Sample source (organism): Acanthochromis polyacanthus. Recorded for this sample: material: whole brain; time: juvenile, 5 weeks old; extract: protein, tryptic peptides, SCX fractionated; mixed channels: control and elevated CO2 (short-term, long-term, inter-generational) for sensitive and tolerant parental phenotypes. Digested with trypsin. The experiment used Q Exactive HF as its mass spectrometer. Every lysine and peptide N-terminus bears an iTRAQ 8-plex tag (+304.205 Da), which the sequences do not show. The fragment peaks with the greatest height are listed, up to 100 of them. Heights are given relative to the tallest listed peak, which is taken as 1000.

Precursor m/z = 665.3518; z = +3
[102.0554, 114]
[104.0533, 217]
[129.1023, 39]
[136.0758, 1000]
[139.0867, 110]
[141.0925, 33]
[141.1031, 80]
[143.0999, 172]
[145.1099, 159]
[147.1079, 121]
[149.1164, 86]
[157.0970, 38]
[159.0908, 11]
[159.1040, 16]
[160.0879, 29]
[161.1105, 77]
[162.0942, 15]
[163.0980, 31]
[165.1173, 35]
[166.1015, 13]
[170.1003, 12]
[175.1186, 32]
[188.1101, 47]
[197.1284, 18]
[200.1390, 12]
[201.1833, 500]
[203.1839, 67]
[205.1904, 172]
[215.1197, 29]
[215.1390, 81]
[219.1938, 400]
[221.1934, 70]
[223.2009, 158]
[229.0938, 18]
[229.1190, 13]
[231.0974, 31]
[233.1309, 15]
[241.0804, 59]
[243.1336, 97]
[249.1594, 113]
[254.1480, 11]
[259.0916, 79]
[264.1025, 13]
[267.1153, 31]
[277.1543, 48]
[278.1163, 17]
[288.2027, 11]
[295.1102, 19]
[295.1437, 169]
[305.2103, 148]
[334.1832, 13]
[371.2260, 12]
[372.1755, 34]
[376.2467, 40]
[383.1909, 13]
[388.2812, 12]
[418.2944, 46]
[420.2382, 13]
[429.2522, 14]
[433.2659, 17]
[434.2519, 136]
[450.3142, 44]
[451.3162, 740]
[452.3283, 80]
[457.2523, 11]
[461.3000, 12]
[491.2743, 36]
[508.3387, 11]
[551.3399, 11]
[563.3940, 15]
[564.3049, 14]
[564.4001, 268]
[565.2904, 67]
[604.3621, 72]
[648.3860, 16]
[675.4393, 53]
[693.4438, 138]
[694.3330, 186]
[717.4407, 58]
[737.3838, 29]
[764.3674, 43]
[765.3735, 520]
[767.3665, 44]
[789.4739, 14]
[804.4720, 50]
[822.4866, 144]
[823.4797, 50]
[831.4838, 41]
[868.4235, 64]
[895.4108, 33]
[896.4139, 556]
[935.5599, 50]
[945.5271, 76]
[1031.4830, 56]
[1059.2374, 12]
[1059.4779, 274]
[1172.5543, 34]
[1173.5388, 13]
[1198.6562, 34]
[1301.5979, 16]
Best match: EMEAMYIEELK - confident
Modified residues: only the fixed ones | Elemental formula: C74[13C]14H144N18[15N]2O27S2 | Theoretical neutral mass: 1993.0362 Da | Error: -1.3 ppm | Explained intensity: 58% | Neutral mass: 1993.034 Da
Matched peaks: 451.3162 [y1], 564.4001 [y2], 693.4438 [y3], 822.4866 [y4], 935.5599 [y5], 434.2519 [b1], 565.2904 [b2], 694.3330 [b3], 765.3735 [b4], 896.4139 [b5], 1059.4779 [b6], 1172.5543 [b7], 1301.5979 [b8], 675.4393 [y3-18], 804.4720 [y4-18], 1031.4830 [a6], 215.1390 [int IE-28], 231.0974 [int EE-28], 241.0804 [int EE-18], 243.1336 [int IE], 249.1594 [int YI-28], 259.0916 [int EE], 267.1153 [int MY-28], 277.1543 [int YI], 295.1102 [int MY], 372.1755 [int IEE], 102.0554 [Imm-E], 104.0533 [Imm-M], 136.0758 [Imm-Y], 305.2103 [cleaved tag]